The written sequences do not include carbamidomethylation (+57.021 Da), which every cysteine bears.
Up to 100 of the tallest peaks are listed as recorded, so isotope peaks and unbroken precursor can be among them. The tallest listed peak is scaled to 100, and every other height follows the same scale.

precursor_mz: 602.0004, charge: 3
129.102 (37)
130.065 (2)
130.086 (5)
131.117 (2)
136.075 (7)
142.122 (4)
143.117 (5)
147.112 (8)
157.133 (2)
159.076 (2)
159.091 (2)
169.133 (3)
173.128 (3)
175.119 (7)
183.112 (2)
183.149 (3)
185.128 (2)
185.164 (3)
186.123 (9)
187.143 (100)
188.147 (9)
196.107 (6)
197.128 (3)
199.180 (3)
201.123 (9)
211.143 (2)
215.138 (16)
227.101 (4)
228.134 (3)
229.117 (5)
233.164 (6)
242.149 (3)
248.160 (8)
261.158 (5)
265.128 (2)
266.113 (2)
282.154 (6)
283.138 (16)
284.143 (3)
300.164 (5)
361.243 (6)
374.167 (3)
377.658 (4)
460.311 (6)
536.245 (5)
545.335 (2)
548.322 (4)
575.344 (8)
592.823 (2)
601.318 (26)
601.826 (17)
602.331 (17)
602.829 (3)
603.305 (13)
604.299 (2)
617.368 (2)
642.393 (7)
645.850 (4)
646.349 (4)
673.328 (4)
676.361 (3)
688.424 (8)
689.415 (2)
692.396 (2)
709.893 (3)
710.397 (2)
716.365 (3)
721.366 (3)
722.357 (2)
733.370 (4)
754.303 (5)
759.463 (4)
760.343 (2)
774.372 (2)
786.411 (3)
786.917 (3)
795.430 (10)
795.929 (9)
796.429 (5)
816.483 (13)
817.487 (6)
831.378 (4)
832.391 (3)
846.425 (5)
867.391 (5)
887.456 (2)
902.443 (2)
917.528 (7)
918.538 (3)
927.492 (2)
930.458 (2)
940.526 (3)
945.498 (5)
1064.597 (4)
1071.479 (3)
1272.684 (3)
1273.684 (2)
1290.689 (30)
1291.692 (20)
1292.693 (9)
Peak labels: 147.11 = y1 +K | 248.16 = y2 +T | 361.24 = y3 +L | 460.31 = y4 +V | 575.34 = y5 +D | 688.42 = y6 +I | 759.46 = y7 +A | 816.48 = y8 +G | 917.53 = y9 +T | 1064.60 = y10 +F | 1290.69 = y12 +PE | 645.85 = y12(2+) | 709.89 = y13(2+) +K | 795.43 = y15(2+) +NG | 215.14 = b2 +TI | 887.46 = b8 | 129.10 = y1-18 | 130.09 = y1-17 | 1272.68 = y12-18 | 786.41 = y15-18(2+) | 786.92 = y15-17(2+) | 197.13 = b2-18 | 187.14 = a2 | 157.13 = int(AI-28) | 159.08 = int(TG) | 185.13 = int(AI) | 186.12 = int(GK) | 201.12 = int(ID-28) | 227.10 = int(PE) | 228.13 = int(IN) | 229.12 = int(ID) | 242.15 = int(GAI) | 300.16 = int(NGK) | 374.17 = int(PEF) | 188.15 = a2+i | 646.35 = y12(2+)+i | 710.40 = y13(2+)+i | 795.93 = y15(2+)+i | 796.43 = y15(2+)+2i | 817.49 = y8+i | 918.54 = y9+i | 1273.68 = y12-18+i | 1291.69 = y12+i | 1292.69 = y12+2i
Top candidate: TINGKPEFTGAIDVLTK (high)
PTMs: none
Elemental formula: C81H134N20O26
Precursor error: +0.9 ppm
Matched intensity: 60%
Bonds covered: 13 of 16
From protein: Mitochondrial 2-oxoglutarate/malate carrier protein (100121662, A0A7M7G793)
Organism: Nasonia vitripennis
Precursor neutral mass: 1802.979 Da
Stretches of unproven order: T1-I2, N3-G4, P6-E7

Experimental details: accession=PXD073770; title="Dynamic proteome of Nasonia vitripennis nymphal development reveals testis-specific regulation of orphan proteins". The origin of the sample is Nasonia vitripennis. The enzyme used for digestion was trypsin. Instrument = Q Exactive HF.